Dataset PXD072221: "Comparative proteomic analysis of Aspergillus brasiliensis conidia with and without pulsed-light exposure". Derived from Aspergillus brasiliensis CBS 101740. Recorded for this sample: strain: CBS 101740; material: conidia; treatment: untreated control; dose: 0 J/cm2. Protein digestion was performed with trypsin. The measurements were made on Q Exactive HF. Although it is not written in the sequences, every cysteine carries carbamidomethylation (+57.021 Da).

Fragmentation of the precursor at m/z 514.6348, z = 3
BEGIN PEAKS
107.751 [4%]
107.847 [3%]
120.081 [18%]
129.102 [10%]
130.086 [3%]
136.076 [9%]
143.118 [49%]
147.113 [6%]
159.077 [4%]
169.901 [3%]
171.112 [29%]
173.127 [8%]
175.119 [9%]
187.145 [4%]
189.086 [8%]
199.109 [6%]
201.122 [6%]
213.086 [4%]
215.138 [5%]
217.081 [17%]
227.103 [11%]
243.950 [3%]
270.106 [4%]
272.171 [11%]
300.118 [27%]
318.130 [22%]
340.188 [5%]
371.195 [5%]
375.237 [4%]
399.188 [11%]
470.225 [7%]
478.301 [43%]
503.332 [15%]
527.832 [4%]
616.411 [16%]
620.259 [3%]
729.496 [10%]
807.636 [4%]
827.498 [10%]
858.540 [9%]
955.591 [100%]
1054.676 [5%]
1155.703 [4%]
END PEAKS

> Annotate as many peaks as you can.
- 147.113: y1 +K
- 503.332: y4 +SLR
- 616.411: y5 +L
- 729.496: y6 +I
- 858.540: y7 +E
- 955.591: y8 +P
- 478.301: y8 2+
- 527.832: y9 2+ +V
- 1155.703: y10 +T
- 171.112: b2 +VA
- 129.102: y1-H2O
- 130.086: y1-NH3
- 470.225: b5-H2O
- 143.118: a2
- 159.077: int AS
- 173.127: int TV-CO
- 189.086: int SE-CO
- 199.109: int PE-CO
- 201.122: int TV
- 217.081: int SE
- 227.103: int PE
- 300.118: int SET-H2O
- 318.130: int SET
- 340.188: int PEI

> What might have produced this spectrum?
{"VASETVPEILSLRK": "firm"}

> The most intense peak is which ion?
The peak at m/z 955.591 belongs to y8, i.e. the last 8 residues (PEILSLRK), charge 1+.